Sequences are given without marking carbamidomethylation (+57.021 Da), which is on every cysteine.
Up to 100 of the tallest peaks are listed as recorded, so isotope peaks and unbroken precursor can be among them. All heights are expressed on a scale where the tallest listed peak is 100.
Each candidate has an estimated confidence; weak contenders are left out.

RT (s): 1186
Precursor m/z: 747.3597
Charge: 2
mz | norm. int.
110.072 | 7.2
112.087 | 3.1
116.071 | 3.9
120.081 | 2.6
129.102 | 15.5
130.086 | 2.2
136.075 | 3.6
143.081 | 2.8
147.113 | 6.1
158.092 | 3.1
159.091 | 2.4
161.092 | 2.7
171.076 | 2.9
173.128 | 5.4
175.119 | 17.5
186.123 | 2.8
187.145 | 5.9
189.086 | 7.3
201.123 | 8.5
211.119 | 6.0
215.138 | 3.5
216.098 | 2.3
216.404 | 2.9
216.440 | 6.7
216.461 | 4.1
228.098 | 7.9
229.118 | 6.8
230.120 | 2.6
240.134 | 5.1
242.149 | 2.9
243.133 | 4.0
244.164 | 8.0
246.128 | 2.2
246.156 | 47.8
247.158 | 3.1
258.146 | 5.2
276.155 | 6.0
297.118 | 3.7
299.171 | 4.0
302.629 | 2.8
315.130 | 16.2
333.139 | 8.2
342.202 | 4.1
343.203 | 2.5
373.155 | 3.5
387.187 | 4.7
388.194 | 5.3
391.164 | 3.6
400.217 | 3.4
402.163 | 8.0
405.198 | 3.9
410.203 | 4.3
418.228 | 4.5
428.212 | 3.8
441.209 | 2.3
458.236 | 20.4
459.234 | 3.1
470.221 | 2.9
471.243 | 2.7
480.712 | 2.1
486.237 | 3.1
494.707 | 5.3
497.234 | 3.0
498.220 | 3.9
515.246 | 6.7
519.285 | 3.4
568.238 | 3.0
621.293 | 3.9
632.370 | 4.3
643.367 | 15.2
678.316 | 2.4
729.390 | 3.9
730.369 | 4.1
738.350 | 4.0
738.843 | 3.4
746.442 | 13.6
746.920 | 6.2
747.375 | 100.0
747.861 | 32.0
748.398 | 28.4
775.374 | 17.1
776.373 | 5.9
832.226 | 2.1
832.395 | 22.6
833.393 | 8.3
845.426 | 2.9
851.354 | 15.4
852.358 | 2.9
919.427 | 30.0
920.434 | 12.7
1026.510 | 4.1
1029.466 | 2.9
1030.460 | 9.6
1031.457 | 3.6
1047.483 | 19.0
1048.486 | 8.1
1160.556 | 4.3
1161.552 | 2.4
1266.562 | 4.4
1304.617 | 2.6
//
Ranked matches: {"ARYEESDHFLAR": "95%"}
Modifications: none
Calculated monoisotopic mass: 1492.7059 Da
Explained intensity: 19%
Protein's organism: Echinococcus multilocularis
Stretches of unproven order: A1-R2, Y3-E5, S6-D7
Marked peaks:
110.072 immonium H
112.087 immonium R-NH3
120.081 immonium F
136.075 immonium Y
158.092 y1-NH3
175.119 y1
211.119 b2-NH3
246.156 y2
247.158 y2 13C
494.707 b8 2+
568.238 b9 2+
643.367 y5
738.350 prec-H2O 2+
845.426 y7
851.354 b7
852.358 b7 13C
1266.562 y10
Apparently also in the isolation window: STGSIQSGPGYPDAR [z=2] - b2 189.086, b4 333.139, y4 458.236, y6 678.316, y7 775.374, y8 832.395, y9 919.427, y10 1047.483, y13 1304.617

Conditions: The analysed material came from Echinococcus multilocularis. Sample details: material: metacestode vesicle tissue; method: nanoLC C18, Q Exactive, data-dependent label-free. The proteins had been digested by trypsin. Fragmentation type: HCD.